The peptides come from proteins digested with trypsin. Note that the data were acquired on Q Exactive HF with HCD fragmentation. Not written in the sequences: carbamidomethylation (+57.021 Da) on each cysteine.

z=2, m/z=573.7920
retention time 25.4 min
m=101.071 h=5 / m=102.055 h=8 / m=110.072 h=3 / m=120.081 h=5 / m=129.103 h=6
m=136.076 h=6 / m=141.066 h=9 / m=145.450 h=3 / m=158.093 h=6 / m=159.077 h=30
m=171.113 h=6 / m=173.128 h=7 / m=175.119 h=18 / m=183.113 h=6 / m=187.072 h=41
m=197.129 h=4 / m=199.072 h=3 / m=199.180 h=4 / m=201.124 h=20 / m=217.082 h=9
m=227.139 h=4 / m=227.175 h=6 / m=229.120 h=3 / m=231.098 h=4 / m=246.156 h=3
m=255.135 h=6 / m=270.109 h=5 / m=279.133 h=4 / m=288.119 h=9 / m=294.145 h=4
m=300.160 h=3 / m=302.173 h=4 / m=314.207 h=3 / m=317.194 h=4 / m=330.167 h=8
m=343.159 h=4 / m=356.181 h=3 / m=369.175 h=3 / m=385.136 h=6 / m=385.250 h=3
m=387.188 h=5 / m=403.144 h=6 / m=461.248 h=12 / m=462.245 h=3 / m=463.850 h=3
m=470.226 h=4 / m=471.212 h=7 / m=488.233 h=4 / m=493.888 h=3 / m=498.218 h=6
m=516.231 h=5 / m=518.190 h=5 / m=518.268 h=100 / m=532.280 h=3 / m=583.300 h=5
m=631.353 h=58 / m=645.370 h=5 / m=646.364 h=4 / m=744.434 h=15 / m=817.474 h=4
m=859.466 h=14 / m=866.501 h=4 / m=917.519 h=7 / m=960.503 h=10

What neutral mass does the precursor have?
Using (m/z − 1.00728) × 2, the mass is 1145.569 Da.

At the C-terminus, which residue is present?
Arginine [R].

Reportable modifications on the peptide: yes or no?
None to report.

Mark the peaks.
175.119 is y1, 246.156 is y2, 317.194 is y3, 461.248 is y5, 518.268 is y6, 631.353 is y7, 744.434 is y8, 859.466 is y9, 187.072 is b2, 288.119 is b3, 403.144 is b4, 516.231 is b5, 158.093 is y1-NH3, 270.109 is b3-H2O, 385.136 is b4-H2O, 498.218 is b5-H2O, 159.077 is a2, 488.233 is a5, 171.113 is int(LG), 199.072 is int(TD-H2O), 199.180 is int(LL-CO), 201.124 is int(DL-CO), 217.082 is int(TD), 227.175 is int(LL), 229.120 is int(DL), 231.098 is int(ET), 330.167 is int(TDL), 102.055 is Imm-E

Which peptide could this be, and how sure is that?
GETDLLGGSAAR - 99%

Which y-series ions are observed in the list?
y1, y2, y3, y5, y6, y7, y8 and y9.

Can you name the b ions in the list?
b2, b3, b4 and b5.